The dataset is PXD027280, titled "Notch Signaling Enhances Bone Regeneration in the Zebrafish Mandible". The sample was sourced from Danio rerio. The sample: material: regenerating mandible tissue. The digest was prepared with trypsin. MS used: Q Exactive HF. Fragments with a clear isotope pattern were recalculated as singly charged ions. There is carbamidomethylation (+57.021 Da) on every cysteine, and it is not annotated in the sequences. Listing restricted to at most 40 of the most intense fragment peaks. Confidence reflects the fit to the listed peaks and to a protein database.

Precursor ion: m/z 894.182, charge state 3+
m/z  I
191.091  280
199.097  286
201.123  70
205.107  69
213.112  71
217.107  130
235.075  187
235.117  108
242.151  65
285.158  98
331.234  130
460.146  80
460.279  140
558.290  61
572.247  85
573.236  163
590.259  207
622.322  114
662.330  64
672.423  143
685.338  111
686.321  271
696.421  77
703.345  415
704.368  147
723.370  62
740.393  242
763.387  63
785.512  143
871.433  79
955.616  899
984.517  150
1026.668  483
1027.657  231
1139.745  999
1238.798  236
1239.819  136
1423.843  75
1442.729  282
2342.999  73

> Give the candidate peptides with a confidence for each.
SM(ox)AGNIIPAIATTNAVIAGLIVLEALK
Estimated confidence: 99%

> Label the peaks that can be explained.
b_2 (235.08), int IAG (242.15), int GNI (285.16), y_3 (331.23), b_5-NH3 (460.15), y_4 (460.28), b_6-H2O (572.25), b_6-NH3 (573.24), b_6 (590.26), y_6 (672.42), b_7-H2O (685.34), b_7-NH3 (686.32), b_7 (703.35), y_7 (785.51), b_9 (871.43), y_9 (955.62), b_10 (984.52), y_11 (1139.75), y_12 (1238.80), b_15 (1442.73)

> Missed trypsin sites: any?
Missed cleavages: none.

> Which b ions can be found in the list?
b2, b6, b7, b9, b10 and b15.

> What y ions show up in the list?
y3, y4, y6, y7, y9, y11 and y12.